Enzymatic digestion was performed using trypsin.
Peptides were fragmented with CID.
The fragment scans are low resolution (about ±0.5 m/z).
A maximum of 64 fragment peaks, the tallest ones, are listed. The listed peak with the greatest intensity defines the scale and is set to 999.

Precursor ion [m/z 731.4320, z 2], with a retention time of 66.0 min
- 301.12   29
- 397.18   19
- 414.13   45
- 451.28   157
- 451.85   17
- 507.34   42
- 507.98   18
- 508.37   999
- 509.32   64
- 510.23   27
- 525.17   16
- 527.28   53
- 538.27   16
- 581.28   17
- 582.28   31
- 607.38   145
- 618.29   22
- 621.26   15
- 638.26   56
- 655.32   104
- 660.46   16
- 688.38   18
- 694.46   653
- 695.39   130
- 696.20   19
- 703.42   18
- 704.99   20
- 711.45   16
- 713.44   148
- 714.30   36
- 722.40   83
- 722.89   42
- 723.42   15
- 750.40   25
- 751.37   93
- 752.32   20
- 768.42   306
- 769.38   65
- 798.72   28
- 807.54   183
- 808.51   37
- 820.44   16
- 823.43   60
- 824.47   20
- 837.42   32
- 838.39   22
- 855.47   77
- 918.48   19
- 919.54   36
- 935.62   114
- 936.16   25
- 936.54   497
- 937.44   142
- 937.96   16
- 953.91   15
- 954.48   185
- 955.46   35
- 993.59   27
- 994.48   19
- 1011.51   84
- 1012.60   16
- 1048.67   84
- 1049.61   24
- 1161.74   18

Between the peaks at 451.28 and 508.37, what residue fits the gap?
Taking the difference yields 57.09, in agreement with glycine (G), residue mass 57.02.

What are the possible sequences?
NGEILQISVGK(+304.21)
Certainty: near certain, 99%

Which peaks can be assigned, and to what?
b3 at 301.12 | b4 at 414.13 | y1 at 451.28 | y2 at 508.37 | b5 at 527.28 | y3 at 607.38 | b6-NH3 at 638.26 | b6 at 655.32 | y4 at 694.46 | y4 M+1 at 695.39 | precursor-H2O++ at 722.40 | b7-H2O at 750.40 | b7-NH3 at 751.37 | b7-NH3 M+1 at 752.32 | b7 at 768.42 | b7 M+1 at 769.38 | y5 at 807.54 | y5 M+1 at 808.51 | b8-H2O at 837.42 | b8 at 855.47 | y6 at 935.62 | b9-H2O at 936.54 | b9-H2O M+1 at 937.44 | b9 at 954.48 | b9 M+1 at 955.46 | b10-H2O at 993.59 | b10 at 1011.51 | b10 M+1 at 1012.60 | y7 at 1048.67 | y7 M+1 at 1049.61

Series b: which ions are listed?
b3, b4, b5, b6, b7, b8, b9 and b10.

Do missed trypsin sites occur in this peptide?
The peptide contains none.

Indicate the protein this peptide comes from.
Thioredoxin-related transmembrane protein 4 (TMX4, Q9H1E5), residues 80 to 90.

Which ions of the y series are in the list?
y1, y2, y3, y4, y5, y6 and y7.